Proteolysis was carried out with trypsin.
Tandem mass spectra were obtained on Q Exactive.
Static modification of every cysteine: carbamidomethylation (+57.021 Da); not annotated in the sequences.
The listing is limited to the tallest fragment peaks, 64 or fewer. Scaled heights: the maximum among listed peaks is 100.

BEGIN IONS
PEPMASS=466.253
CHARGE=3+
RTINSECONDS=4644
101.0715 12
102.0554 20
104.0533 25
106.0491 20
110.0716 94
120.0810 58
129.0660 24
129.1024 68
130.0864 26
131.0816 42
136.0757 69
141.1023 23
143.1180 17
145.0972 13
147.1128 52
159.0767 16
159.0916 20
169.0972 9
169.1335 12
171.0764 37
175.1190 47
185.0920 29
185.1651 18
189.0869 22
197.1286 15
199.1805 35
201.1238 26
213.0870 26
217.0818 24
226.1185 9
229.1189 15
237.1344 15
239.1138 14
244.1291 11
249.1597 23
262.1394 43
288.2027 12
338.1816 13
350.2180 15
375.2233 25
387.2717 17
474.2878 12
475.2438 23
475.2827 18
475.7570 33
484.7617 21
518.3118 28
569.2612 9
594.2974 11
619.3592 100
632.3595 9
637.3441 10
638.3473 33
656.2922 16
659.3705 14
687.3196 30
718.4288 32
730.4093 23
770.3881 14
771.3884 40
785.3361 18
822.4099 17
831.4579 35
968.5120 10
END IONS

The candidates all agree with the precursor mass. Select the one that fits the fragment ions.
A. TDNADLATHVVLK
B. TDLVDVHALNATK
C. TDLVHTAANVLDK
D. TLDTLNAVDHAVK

C - TDLVHTAANVLDK.

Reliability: 99%
Peaks accounted for: 147.1128 is y1 +K, 262.1394 is y2 +D, 375.2233 is y3 +L, 474.2878 is y4 +V, 659.3705 is y6 +AN, 730.4093 is y7 +A, 831.4579 is y8 +T, 968.5120 is y9 +H, 484.7617 is y9(2+), 217.0818 is b2 +TD, 129.1024 is y1-H2O, 130.0864 is y1-NH3, 244.1291 is y2-H2O, 475.7570 is y9-H2O(2+), 189.0869 is a2, 338.1816 is internal-VHT, 350.2180 is internal-LVH, 110.0716 is imm. H